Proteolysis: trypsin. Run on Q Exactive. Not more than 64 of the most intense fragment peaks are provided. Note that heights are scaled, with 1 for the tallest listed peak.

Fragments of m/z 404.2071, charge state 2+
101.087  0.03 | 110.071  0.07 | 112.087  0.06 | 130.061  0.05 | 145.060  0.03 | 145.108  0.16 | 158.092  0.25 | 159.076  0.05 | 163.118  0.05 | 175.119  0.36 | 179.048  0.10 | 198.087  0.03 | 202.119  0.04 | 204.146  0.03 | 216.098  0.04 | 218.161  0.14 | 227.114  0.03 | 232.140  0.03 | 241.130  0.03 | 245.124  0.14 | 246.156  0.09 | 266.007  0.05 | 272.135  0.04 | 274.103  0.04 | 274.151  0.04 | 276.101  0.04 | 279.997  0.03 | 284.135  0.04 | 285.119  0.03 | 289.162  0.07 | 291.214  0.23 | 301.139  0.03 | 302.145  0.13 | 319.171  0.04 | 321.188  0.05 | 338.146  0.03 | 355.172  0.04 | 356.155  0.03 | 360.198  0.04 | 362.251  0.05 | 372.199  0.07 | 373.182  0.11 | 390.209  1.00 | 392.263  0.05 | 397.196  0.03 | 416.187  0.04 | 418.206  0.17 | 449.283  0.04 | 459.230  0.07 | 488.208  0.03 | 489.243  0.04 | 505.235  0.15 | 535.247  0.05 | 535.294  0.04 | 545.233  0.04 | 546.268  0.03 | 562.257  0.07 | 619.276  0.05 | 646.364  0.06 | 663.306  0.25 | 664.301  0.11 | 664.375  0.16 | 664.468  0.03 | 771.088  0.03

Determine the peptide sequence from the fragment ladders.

The precursor at m/z 404.2071, charge 2+, has a neutral mass of 806.400 Da.

The y ions, taken from the C-terminus, build up from water plus a proton (19.018):
y1 175.119: +156.101 = R
y3 319.171: +144.052 = a mass that would fit G + S
y4 390.209: +71.038 = A
y5 505.235: +115.026 = possibly D
y6 562.257: +57.022 = G
MH+ minus the last y ion: 245.15 = T with the terminal +144.10

b-ion ladder, read starting at the N-terminus, from a single proton (1.007):
b1 246.156: +245.149 = T with the terminal +144.10
b3 418.206: +172.050 = a mass that would fit D + G
b4 489.243: +71.037 = A
b5 546.268: +57.025 = G
How far from the last b ion to MH+ minus water? 243.13 = a mass that would fit R + S

The complement of y 175.119 lies 87.03 from b 546.268: S

From these steps alone: [iTRAQ4plex]-TG(115.026 Da)AGSR.

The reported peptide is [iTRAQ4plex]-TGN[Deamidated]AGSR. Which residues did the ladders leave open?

Gap 115.026 -> N[Deamidated] (115.027)
Peptide mass: 806.400 Da (calculated).

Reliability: almost certain, 99%
Fragment matches:
imm R-NH3	112.087
internal GS	145.060
whole tag	145.108
y1-NH3	158.092
y1	175.119
internal AGS-H2O	198.087
internal AGS	216.098
a1	218.161
y2-NH3	245.124
b1	246.156
y3-NH3	302.145
y3	319.171
y4-H2O	372.199
y4-NH3	373.182
y4	390.209
b3	418.206
y5-NH3	488.208
b4	489.243
y5	505.235
y6-NH3	545.233
b5	546.268
y6	562.257